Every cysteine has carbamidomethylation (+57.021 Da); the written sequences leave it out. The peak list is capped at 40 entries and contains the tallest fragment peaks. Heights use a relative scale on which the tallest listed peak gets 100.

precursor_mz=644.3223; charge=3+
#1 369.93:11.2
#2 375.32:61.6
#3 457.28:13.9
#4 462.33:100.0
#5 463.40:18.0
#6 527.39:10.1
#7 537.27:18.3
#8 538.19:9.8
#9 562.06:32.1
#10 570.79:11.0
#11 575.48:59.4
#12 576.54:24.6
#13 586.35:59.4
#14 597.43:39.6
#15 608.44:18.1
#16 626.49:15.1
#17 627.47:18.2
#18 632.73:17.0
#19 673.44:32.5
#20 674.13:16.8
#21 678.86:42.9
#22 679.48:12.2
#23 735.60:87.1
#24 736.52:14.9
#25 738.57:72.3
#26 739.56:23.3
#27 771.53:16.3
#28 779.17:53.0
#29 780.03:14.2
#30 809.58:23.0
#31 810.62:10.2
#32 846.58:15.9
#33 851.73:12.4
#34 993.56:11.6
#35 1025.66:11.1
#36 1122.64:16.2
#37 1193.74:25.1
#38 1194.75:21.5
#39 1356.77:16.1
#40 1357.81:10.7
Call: TQNLEPYFEAYISSLR
Reliability: 99%
Molecular formula: C88H131N21O28
Monoisotopic mass: 1929.9472 Da
Precursor mass error: -1.1 ppm
Cleavages seen: 10 of 15
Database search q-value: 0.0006
Observed mass: 1929.945 Da
Order not fixed by the main ion series: T1-Q2, N3-L4, P6-Y7, S14-R16
Labelled peaks:
mz,ion
462.33,y(4)
735.60,b(12)++
738.57,y(6)
375.32,y(3)
575.48,y(5)
586.35,b(5)
779.17,b(13)++
678.86,b(11)++
597.43,b(10)++
673.44,y(11)++
562.06,b(9)++
1193.74,b(10)
576.54,y(5) iso1
739.56,y(6) iso1
809.58,y(7)
1194.75,b(10) iso1
463.40,y(4) iso1
1122.64,b(9)
1356.77,b(11)
846.58,b(7)
457.28,b(4)
851.73,y(14)++
993.56,b(8)
369.93,y(6)++
1357.81,b(11) iso1
810.62,y(7) iso1

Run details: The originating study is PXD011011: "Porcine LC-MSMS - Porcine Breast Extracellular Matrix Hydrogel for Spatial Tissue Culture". This sample is of Sus scrofa domesticus origin. Breast fatty tissue homogenised, defatted, decellularised with Triton X-100 or CHAPSO plus lipase, lyophilised; ECM proteins extracted with NaCl and urea/thiourea gradient, pooled, dialysed; LC-MS/MS on LTQ Orbitrap Elite. Sample conditions: material: decellularized breast fatty tissue extracellular matrix. The protein sample was treated with trypsin for digestion. The data come from LTQ Orbitrap Elite. Fragments were measured at unit resolution, so match them within 0.5 m/z.